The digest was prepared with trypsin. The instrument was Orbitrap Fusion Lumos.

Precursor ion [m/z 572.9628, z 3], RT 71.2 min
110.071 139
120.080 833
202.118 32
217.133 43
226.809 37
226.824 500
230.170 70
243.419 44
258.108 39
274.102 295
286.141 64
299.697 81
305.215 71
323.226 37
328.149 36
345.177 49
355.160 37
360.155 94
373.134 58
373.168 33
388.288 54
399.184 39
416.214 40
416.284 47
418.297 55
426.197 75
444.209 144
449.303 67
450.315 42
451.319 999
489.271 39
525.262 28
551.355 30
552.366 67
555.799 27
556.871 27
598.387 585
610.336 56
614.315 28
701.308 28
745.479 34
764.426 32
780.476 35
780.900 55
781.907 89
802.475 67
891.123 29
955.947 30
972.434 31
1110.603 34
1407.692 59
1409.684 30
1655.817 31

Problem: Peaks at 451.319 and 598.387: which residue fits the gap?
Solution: The gap comes to 147.068. The residue that fits is phenylalanine (F), residue mass 147.068.

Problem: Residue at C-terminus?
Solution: That is lysine (K).

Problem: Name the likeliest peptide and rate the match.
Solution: TGDVAVADADGFFK(tmtpro), 99%

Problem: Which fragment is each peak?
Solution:
y1	451.319
y2	598.387
y2++	299.697
y4	802.475
b3	274.102
b4	373.168
b5	444.209
b7	614.315
b11	972.434
b4-H2O	355.160
b5-H2O	426.197
b6-H2O	525.262
a4	345.177
a5	416.214
ADA internal	258.108
DVA internal	286.141
ADAD internal	373.134
immonium F	120.080
intact tag	305.215

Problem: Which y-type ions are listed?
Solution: y1, y2 and y4.

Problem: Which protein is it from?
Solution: Long-chain-fatty-acid--CoA ligase (fadD, Q6MM42), residues 436 to 449.

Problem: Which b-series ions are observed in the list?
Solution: b3, b4, b5, b7 and b11.